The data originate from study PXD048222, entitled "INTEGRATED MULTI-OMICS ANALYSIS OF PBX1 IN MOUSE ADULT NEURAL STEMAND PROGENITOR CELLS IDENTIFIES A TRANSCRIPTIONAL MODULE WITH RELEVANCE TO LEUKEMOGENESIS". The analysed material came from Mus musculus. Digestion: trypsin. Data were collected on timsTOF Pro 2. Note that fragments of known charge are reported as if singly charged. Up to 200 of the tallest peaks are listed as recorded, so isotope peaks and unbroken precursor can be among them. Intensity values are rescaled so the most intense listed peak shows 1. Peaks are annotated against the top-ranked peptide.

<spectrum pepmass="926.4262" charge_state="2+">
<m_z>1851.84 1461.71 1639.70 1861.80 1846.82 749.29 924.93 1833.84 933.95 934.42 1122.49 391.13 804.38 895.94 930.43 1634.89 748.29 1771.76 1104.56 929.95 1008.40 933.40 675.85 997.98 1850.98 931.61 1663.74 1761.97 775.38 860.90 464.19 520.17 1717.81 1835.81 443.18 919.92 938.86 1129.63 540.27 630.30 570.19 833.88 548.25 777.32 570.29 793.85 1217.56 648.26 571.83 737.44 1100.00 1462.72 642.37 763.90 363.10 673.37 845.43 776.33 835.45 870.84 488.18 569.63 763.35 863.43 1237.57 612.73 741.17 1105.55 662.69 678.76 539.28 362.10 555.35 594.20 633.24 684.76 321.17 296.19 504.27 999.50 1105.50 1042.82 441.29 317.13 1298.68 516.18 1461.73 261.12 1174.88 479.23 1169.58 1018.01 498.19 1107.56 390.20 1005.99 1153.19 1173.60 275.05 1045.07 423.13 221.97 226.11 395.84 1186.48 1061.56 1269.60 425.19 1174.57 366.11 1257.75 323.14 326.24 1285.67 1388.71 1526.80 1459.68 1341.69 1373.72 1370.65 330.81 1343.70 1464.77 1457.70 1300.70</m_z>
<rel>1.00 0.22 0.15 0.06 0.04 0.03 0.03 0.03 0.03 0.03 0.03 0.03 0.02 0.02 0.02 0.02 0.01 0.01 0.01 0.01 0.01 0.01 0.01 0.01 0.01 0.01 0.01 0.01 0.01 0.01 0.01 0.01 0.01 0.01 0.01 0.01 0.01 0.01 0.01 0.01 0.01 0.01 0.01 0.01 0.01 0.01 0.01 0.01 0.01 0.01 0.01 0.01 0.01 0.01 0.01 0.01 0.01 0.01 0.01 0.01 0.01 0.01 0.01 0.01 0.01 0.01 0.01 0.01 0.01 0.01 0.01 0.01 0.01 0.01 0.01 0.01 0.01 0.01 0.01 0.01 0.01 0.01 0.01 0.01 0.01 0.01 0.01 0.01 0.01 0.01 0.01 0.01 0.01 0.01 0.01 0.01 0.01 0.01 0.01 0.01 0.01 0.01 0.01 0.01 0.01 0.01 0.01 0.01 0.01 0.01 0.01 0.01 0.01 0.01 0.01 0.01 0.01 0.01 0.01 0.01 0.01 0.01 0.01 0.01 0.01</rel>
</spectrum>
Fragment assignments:
  464.19 y3 +C(cam)ER
  1104.56 y9
  1461.71 y12 +PPY
  391.13 b4
  488.18 b5 +P
  748.29 b7 +PY
  1008.40 b9 +PY
  1370.65 b13-H2O
  1851.84 prec
  1105.55 y9 isotope
Candidate: GEGM(ox)PPYPYLPGIC(cam)ER (confidence 90%)
Modifications: oxidation on M4 and carbamidomethylation on C14
Elemental formula: C82H122N20O25S2
Intensity explained: 54%
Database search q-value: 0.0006
Residues whose order the peaks leave open: G1-M4, P6-Y7, P8-Y9, L10-I13, C14-R16